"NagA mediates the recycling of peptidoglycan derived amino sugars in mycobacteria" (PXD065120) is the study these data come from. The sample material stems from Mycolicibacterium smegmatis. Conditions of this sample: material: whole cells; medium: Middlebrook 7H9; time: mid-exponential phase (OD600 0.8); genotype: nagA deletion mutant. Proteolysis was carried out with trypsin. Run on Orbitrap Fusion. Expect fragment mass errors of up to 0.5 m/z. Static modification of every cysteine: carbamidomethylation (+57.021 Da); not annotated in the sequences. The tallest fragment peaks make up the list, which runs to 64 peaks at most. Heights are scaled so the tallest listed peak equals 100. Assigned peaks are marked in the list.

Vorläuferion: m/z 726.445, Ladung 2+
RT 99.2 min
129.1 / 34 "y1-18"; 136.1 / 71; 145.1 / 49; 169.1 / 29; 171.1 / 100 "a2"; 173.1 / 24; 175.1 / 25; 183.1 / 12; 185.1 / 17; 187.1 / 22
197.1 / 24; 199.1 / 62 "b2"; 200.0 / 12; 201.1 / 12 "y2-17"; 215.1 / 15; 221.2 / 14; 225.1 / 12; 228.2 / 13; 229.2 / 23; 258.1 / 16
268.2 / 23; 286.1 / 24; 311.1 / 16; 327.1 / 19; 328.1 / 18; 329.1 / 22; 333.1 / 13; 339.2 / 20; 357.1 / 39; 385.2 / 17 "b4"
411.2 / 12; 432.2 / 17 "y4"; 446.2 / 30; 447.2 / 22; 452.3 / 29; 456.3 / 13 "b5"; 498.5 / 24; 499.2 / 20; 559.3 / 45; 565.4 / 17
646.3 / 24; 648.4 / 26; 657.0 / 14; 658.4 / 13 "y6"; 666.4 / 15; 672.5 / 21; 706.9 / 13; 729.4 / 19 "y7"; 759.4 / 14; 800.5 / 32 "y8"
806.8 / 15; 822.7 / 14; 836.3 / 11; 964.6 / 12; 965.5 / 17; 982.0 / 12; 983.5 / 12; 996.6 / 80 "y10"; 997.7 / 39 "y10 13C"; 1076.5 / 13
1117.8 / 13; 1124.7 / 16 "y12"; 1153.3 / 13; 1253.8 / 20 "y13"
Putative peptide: VVEGAPVAALLTLAK
Match confidence: 0.99
PTMs: none
Monoisotopic mass: 1450.8759 Da
Backbone bonds with an ion: 8 of 14